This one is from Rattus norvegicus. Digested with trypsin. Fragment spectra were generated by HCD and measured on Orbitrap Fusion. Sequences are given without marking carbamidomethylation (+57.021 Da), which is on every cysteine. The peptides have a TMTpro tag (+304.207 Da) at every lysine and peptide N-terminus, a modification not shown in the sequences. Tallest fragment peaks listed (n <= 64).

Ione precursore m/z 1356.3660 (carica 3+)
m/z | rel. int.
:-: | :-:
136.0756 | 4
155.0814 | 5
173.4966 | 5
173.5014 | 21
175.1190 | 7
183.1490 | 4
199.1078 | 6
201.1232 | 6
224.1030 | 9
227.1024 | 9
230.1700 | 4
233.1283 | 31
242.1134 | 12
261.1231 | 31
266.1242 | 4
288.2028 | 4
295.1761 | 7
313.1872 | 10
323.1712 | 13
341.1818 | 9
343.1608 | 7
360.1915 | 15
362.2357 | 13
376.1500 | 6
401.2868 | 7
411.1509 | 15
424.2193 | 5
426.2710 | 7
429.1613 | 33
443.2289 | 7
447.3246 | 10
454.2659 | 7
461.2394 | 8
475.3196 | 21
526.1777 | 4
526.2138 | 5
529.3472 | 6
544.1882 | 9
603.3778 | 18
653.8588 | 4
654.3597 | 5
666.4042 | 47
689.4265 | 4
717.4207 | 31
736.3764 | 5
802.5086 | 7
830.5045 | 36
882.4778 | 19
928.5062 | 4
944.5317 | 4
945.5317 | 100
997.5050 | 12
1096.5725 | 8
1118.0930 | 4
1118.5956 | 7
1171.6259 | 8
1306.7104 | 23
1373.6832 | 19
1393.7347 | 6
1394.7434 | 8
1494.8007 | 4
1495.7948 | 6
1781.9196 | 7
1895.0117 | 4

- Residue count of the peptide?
  Peptide length = 36 residues.

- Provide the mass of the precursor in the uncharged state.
  From (m/z − 1.00728) × 3 we get 4066.076 Da.

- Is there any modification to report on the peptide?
  The answer is no.

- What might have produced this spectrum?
    GIQNIDPESDPYVTPGSVLGGTATSPIVDTDHQLLR - 99%

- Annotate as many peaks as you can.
  945.53 (b6), 666.40 (y5), 830.50 (b5), 429.16 (int DPES), 717.42 (b4), 233.13 (int PY-CO), 261.12 (int PY), 1306.71 (y11), 475.32 (b2), 1373.68 (b10), 882.48 (y7), 603.38 (b3), 360.19 (int PYV), 362.24 (b1), 997.51 (y8), 242.11 (int PGS), 447.32 (a2), 224.10 (int PGS-H2O), 341.18 (int PGSV), 227.10 (int PE), 1171.63 (b8), 461.24 (int PYVT), 1096.57 (y9), 1394.74 (y12 isotope), 343.16 (int NID), 175.12 (y1), 802.51 (a5), 454.27 (int PGSVL), 401.29 (y3), 201.12 (int VT), 376.15 (int DPY), 199.11 (int TP), 1393.73 (y12), 1495.79 (y13 isotope), 529.35 (y4), 654.36 (y11++ isotope), 526.21 (int PESDP), 155.08 (int PG), 136.08 (imm. Y), 266.12 (int HQ), 689.43 (a4), 653.86 (y11++), 288.20 (y2), 928.51 (b6-NH3), 1494.80 (y13)

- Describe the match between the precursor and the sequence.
  Computed m/z 1356.3679, giving -1.4 ppm error.